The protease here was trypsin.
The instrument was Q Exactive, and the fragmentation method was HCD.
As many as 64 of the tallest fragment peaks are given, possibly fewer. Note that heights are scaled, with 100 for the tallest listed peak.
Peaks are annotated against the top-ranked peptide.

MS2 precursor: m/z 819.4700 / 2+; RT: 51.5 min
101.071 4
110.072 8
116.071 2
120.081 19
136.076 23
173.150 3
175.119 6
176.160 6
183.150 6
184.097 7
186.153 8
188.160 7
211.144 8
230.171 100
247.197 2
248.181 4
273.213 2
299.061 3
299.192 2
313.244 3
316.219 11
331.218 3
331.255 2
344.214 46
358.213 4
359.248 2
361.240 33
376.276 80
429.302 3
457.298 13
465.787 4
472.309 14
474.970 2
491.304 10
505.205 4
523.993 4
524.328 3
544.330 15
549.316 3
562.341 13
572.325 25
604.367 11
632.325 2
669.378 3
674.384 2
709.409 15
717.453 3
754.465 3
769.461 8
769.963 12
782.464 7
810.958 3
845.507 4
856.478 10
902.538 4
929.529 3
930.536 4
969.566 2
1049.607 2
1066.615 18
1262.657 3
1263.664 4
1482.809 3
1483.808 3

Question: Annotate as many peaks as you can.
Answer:
m/z 376.276: y1 +K[TMT6plex]
m/z 491.304: y2 +D
m/z 562.341: y3 +A
m/z 709.409: y4 +F
m/z 856.478: y5 +F
m/z 969.566: y6 +L
m/z 1066.615: y7 +P
m/z 344.214: b1 +[TMT6plex]-N
m/z 572.325: b2 +K[Succinyl]
m/z 669.378: b3 +P
m/z 782.464: b4 +L
m/z 929.529: b5 +F
m/z 1262.657: b8 +FAD
m/z 359.248: y1-NH3
m/z 316.219: a1
m/z 544.330: a2
m/z 754.465: a4
m/z 810.958: precursor-NH3^2+
m/z 183.150: internal PL-CO
m/z 211.144: internal PL
m/z 358.213: internal PLF
m/z 120.081: imm F
m/z 230.171: whole tag
m/z 1263.664: b8 13C

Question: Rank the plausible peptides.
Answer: [TMT6plex]-NK[Succinyl]PLFFADK[TMT6plex]
Reliability: strong, 90%

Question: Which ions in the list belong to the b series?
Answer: b1, b2, b3, b4, b5 and b8.

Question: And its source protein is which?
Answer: Annexin A6 (Anxa6, P14824), residues 599 to 607.

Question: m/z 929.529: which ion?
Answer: It is b5 at m/z 929.529: the first 5 residues (NKPLF), charge 1+.